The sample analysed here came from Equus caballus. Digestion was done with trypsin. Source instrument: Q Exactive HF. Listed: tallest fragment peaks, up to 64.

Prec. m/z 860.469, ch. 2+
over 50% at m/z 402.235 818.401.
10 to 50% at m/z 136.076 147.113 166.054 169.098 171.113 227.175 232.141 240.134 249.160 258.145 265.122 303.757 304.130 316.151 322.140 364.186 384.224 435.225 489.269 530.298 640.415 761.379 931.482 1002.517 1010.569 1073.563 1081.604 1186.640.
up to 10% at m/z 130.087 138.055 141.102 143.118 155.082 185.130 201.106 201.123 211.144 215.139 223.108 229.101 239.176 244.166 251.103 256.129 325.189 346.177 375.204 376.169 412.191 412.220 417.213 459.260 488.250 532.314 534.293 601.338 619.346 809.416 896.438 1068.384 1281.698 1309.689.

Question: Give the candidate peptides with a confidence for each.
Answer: VASYLLAALGGNTSPSAK
Certainty: near certain

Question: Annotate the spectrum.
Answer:
402.24	y4
818.40	y9
1073.56	y12
931.48	y10
489.27	y5
1002.52	y11
136.08	imm Y
304.13	int(ASY-H2O)
364.19	int(SYL)
1186.64	y13
761.38	y8
384.22	y4-H2O
258.15	b3
240.13	b3-H2O
322.14	int(ASY)
227.18	int(LL)
171.11	b2
435.23	int(ASYL)
147.11	y1
223.11	int(SY-CO)
251.10	int(SY)
130.09	y1-NH3
256.13	int(PSA)
143.12	a2
534.29	b5
201.12	y2-NH3
346.18	int(SYL-H2O)
185.13	int(LA)

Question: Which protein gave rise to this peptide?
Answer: Large ribosomal subunit protein P2 (RPLP2, Q6X9Z5), residues 4 to 21.